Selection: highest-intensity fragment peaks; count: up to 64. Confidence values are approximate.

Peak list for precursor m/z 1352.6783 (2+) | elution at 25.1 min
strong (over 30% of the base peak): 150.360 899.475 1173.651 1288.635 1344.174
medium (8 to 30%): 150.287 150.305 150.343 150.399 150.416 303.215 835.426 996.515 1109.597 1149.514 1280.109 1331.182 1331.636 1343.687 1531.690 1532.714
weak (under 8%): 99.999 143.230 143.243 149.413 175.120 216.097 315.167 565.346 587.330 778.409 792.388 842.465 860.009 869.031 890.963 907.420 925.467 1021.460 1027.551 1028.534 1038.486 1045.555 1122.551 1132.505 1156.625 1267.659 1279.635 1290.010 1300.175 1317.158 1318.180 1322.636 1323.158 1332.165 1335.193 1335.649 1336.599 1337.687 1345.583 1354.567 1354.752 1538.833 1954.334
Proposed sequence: SQVFSTAADNQPAVDIRIC(pam)QGERK, probability 35%
Measured neutral mass: 2703.342 Da
Annotated peaks: b2 216.10, y2 303.22, b3 315.17, y13++ 778.41, b8 792.39, y14++ 842.47, y15-NH3++ 890.96, y15++ 899.48, b9 907.42, b10 1021.46, b11-NH3 1132.51, b11 1149.51, y9-NH3 1156.63, y9 1173.65, b23++ 1279.64, y23-H2O++ 1300.18, p-H2O++ 1343.69, p-NH3++ 1344.17, b15 1531.69, y13-NH3 1538.83

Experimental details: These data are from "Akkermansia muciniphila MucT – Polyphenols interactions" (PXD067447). The analysed material came from Akkermansia muciniphila ATCC BAA-835. Recorded for this sample: strain: MucT (ATCC BAA-835); material: cells; medium: basal medium; treatment: vehicle control; time: 12 h. Proteins were digested with trypsin. Instrument: Orbitrap Exploris 480; fragmentation: HCD.